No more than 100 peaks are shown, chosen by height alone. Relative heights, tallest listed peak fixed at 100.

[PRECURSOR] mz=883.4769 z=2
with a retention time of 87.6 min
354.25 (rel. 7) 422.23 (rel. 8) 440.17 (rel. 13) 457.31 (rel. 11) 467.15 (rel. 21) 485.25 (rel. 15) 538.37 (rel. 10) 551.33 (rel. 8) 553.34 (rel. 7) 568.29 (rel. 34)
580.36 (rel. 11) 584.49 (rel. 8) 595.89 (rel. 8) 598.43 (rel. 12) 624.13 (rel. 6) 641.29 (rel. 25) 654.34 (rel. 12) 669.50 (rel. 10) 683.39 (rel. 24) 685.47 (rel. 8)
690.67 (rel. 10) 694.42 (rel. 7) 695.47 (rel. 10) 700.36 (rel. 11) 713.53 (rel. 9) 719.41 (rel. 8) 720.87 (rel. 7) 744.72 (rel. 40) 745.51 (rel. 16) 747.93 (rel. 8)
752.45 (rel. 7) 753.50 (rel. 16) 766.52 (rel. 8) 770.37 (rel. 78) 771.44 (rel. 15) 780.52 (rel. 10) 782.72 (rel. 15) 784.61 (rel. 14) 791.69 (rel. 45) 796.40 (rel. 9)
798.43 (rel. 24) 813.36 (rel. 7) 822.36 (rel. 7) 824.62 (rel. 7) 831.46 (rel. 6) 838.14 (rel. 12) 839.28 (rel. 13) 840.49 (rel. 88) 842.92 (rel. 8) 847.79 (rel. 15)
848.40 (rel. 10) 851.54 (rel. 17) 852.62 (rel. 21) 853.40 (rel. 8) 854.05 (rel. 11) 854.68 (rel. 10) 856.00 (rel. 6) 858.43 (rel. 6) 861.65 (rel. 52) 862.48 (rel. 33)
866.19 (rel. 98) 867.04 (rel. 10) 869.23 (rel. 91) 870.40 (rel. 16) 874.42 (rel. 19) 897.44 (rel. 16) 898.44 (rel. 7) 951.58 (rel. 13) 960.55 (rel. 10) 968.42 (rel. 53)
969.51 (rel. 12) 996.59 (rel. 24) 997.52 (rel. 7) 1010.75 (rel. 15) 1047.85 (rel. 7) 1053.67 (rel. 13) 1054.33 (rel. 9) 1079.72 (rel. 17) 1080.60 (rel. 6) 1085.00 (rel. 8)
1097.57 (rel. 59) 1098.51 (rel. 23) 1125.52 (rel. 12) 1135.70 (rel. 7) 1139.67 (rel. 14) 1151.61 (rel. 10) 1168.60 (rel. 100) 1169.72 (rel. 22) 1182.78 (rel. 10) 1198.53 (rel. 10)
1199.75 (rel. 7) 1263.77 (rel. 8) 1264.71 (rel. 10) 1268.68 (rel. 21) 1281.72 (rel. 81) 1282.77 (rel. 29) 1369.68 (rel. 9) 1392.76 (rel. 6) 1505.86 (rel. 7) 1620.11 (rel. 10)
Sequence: ALSGGVIAEVVSDGNHLK 0.99
Mods: none
Formula: C76H128N22O26
Precursor mass error: +1.3 ppm
Share of listed intensity explained: 43%
Source protein: Putative NADP-dependent oxidoreductase YfmJ (yfmJ, O34812)
Position in protein: 70-87
Assignments: 1168.60 y11, 1281.72 y12, 770.37 y7, 1097.57 y10, 968.42 y9, 791.69 y16^2, 568.29 y5, 1282.77 y12 M+1, 996.59 b11, 683.39 y6, 798.43 b9, 1098.51 y10 M+1, 1169.72 y11 M+1, 874.42 precursor-H2O^2, 897.44 b10, 771.44 y7 M+1, 485.25 b6, 598.43 b7, 969.51 y9 M+1, 457.31 a6, 580.36 b7-H2O, 1151.61 y11-NH3, 669.50 b8, 1198.53 b13, 780.52 b9-H2O, 1369.68 b15, 719.41 y14^2, 551.33 y5-NH3, 747.93 y15^2, 898.44 b10 M+1, 997.52 b11 M+1, 752.45 y7-H2O

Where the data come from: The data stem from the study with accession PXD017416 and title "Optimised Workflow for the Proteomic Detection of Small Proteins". Organism(s): Bacillus subtilis subsp. subtilis str. 168. Conditions of this sample: strain: 168 trp+; material: cells; extract: Lys-C digest; method: LTQ Orbitrap Elite, CID. Fragmentation mode: CID. Fragment masses are of low resolution, good to about 0.5 m/z.